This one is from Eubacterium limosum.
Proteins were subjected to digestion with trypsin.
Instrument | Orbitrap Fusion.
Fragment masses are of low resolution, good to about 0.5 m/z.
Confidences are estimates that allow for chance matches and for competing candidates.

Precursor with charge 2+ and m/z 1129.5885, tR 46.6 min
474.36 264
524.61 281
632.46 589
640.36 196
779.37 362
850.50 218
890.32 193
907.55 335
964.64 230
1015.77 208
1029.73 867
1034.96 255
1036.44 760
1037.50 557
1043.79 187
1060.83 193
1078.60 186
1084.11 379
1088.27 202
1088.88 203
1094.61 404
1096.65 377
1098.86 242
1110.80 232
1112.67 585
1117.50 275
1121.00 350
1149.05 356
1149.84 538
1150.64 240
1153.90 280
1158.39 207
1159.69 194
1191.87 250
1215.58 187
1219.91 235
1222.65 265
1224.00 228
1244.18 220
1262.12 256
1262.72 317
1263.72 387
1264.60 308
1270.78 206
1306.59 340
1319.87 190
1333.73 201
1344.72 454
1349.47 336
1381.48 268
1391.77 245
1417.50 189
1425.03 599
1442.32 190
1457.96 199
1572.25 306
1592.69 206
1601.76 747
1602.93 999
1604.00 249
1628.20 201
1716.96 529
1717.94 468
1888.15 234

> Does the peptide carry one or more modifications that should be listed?
No, none to report.

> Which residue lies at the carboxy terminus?
Arginine [R].

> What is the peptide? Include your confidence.
- SLGNGIDPLEIIEQFSADALR | 0.99

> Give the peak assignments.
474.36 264 y4
524.61 281 unknown
632.46 589 y6
640.36 196 b7-NH3
779.37 362 y7
850.50 218 b9-NH3
890.32 193 unknown
907.55 335 y8
964.64 230 unknown
1015.77 208 unknown
1029.73 867 y19++
1034.96 255 unknown
1036.44 760 y9
1037.50 557 y9 13C
1043.79 187 unknown
1060.83 193 unknown
1078.60 186 unknown
1084.11 379 unknown
1088.27 202 unknown
1088.88 203 unknown
1094.61 404 unknown
1096.65 377 unknown
1098.86 242 unknown
1110.80 232 unknown
1112.67 585 unknown
1117.50 275 unknown
1121.00 350 precursor-H2O++
1149.05 356 unknown
1149.84 538 y10
1150.64 240 y10 13C
1153.90 280 unknown
1158.39 207 unknown
1159.69 194 unknown
1191.87 250 unknown
1215.58 187 unknown
1219.91 235 unknown
1222.65 265 b12
1224.00 228 unknown
1244.18 220 unknown
1262.12 256 unknown
1262.72 317 y11
1263.72 387 unknown
1264.60 308 unknown
1270.78 206 unknown
1306.59 340 unknown
1319.87 190 unknown
1333.73 201 b13-H2O
1344.72 454 unknown
1349.47 336 unknown
1381.48 268 unknown
1391.77 245 y12
1417.50 189 unknown
1425.03 599 unknown
1442.32 190 unknown
1457.96 199 unknown
1572.25 306 unknown
1592.69 206 unknown
1601.76 747 y14
1602.93 999 unknown
1604.00 249 unknown
1628.20 201 unknown
1716.96 529 y15
1717.94 468 y15 13C
1888.15 234 unknown

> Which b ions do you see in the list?
b12.

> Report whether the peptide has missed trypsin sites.
Missed cleavages: none.

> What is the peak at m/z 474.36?
For m/z 474.36, the assignment is y4: the last 4 residues (DALR), charge 1+.

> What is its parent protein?
Valine--tRNA ligase (valS, A0A6N3GAX4), residues 530 to 550.